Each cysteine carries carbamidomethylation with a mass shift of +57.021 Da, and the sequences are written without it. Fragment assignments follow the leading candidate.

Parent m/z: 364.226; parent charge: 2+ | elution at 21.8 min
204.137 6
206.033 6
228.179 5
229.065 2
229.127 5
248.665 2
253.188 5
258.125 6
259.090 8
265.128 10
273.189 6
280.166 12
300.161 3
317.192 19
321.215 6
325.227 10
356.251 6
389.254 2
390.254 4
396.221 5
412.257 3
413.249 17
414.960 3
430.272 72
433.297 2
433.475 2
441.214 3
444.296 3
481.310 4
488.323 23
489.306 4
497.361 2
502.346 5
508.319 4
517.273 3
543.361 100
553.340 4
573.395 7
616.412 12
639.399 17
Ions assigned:
* 317.192 = y3 +AAR
* 430.272 = y4 +L
* 543.361 = y5 +I
* 553.340 = b6
* 229.127 = y2-17
* 300.161 = y3-17
* 413.249 = y4-17
* 280.166 = b3-18
Sequence: SPILAAR (fairly confident, 95%)
Calculated mass: 726.4388 Da | Share of listed intensity explained: 56% | Bonds covered: 4 of 6 | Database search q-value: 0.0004 | Protein: Isoaspartyl peptidase (CCNA_00096, A0A0H3C578) | Residues: 102-108 | Stretches of unproven order: S1-P2

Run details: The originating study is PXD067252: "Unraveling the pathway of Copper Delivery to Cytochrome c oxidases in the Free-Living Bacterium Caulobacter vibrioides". The sample material stems from Caulobacter vibrioides NA1000. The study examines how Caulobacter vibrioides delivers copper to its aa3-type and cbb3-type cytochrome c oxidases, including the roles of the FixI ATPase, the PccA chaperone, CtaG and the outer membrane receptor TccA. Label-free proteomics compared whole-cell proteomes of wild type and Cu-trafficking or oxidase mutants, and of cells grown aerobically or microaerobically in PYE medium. Experimental condition: strain: NA1000; material: whole cells. The proteins underwent trypsin digestion. Recorded on timsTOF Pro.